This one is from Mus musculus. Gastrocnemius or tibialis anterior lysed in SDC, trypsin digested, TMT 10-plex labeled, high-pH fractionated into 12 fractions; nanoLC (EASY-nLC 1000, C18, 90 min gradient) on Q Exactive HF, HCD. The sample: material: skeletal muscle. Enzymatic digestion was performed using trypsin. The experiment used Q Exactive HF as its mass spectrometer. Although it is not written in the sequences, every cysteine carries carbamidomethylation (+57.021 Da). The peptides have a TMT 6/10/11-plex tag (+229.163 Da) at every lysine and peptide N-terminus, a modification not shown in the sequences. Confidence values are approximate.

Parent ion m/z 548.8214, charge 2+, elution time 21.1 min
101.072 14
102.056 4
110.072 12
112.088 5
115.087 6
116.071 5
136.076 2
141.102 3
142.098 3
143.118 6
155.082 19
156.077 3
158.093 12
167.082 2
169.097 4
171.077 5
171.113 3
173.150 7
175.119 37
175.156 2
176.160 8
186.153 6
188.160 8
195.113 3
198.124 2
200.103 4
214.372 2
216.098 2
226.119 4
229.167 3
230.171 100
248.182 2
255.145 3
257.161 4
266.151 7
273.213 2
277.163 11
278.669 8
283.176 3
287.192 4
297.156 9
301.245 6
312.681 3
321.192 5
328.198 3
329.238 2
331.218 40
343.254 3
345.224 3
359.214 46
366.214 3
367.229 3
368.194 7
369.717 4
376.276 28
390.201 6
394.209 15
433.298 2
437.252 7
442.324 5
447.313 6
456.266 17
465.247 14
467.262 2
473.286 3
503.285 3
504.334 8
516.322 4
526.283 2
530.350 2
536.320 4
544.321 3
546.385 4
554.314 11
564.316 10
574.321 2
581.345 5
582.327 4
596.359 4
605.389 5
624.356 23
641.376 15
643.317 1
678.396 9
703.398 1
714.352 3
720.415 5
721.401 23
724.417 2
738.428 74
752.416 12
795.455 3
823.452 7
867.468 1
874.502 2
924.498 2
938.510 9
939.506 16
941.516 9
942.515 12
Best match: EPPAQAVR 0.99
Chemical formula: C45[13C]4H82N13[15N]O14 | Mass error: +3.9 ppm | Intensity explained: 60% | Backbone bonds with an ion: 7 of 7 | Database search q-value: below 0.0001 | From protein: Striated muscle-specific serine/threonine-protein kinase (Speg, Q62407) | Taxon: Mus musculus | Precursor neutral mass: 1095.628 Da | Stretches of unproven order: none
Peak identities: 230.17 [whole tag], 738.43 [y7], 359.21 [b1], 331.22 [a1], 175.12 [y1], 721.40 [y7-NH3], 624.36 [b4], 456.27 [b2], 641.38 [y6], 394.21 [int PPAQ], 101.07 [imm(Q)], 465.25 [int PPAQA], 752.42 [b5], 158.09 [y1-NH3], 564.32 [int PPAQAV], 297.16 [int PAQ], 368.19 [int PAQA], 266.15 [int PPA], 823.45 [b6], 321.19 [y6²⁺], 112.09 [imm(R-NH3)], 257.16 [y2-NH3], 102.06 [imm(E)], 369.72 [y7²⁺], 596.36 [a4], 312.68 [y6-NH3²⁺], 544.32 [y5], 328.20 [y3-NH3], 473.29 [y4], 345.22 [y3], 795.46 [a6], 467.26 [int PAQAV], 724.42 [a5]